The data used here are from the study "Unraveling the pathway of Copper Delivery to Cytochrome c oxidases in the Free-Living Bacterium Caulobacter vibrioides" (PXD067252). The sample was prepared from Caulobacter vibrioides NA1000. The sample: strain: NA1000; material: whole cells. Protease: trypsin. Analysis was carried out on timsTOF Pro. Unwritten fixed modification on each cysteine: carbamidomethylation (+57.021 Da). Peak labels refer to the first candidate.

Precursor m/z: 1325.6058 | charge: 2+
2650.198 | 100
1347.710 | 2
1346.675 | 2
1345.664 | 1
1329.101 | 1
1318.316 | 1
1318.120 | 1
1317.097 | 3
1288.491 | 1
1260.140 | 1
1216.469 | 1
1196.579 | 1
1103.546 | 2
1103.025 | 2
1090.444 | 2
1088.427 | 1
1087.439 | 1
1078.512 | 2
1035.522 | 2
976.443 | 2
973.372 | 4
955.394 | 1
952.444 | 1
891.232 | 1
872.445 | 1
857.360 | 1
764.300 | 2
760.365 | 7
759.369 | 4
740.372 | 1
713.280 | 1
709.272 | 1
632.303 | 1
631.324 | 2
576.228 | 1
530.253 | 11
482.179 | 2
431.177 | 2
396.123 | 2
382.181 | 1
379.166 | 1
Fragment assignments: 530.25 y4 | 759.37 y6 +QT | 872.45 y7 +I | 1035.52 y8 +Y | 1345.66 y11 +PVN | 1078.51 y18(2+) | 709.27 b6 | 973.37 b8 +TY | 1087.44 b9 +N | 576.23 b5-18 | 1216.47 b10-18 | 1288.49 b11-17 | 1317.10 precursor-17(2+) | 2650.20 precursor
First choice: YDDTVDTYNFAPVNYIQTPQ(deam)ER - 0.85
Formula: C118H168N28O42
Precursor mass error: +3.8 ppm
Bond coverage: 9 of 21
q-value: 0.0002
Organism: Caulobacter vibrioides
Measured neutral mass: 2649.197 Da